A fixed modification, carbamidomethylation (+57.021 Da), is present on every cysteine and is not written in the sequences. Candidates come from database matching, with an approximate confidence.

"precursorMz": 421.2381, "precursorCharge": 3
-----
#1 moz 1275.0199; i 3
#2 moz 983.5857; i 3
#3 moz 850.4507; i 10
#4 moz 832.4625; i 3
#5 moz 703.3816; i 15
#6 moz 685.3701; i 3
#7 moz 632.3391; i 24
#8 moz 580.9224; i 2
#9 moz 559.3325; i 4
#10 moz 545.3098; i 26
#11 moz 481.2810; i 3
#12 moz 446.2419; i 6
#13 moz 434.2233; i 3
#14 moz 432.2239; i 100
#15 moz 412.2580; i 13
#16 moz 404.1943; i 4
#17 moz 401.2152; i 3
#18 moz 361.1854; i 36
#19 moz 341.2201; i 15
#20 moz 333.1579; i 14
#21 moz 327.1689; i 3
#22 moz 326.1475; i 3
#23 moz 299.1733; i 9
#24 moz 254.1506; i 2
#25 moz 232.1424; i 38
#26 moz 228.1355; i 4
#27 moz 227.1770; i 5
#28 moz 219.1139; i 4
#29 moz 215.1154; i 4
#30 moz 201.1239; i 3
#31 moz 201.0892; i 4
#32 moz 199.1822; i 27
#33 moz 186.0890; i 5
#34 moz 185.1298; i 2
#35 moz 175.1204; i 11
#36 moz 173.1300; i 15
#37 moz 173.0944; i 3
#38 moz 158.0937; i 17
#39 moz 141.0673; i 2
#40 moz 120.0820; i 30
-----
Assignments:
175.1204	y1 +R
232.1424	y2 +G
361.1854	y3 +E
432.2239	y4 +A
545.3098	y5 +L
632.3391	y6 +S
703.3816	y7 +A
850.4507	y8 +F
227.1770	b2 +LI
341.2201	b3 +N
412.2580	b4 +A
559.3325	b5 +F
158.0937	y1-NH3
215.1154	y2-NH3
685.3701	y7-H2O
199.1822	a2
173.0944	internal AE-CO
173.1300	internal SL-CO
185.1298	internal LA
186.0890	internal NA
201.0892	internal AE
201.1239	internal SL
219.1139	internal AF
228.1355	internal IN
299.1733	internal INA
333.1579	internal NAF
404.1943	internal NAFA
446.2419	internal INAF
120.0820	immonium F
First choice: LINAFASLAEGR - near certain, 99%
Mods: none
Precursor mass error: +7.8 ppm
Intensity explained: 94%
From protein: LisH domain-containing protein ARMC9 (ARMC9, Q7Z3E5)
Observed mass: 1260.692 Da

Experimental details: Source species: Homo sapiens. The proteins underwent trypsin digestion. Fragmentation by HCD.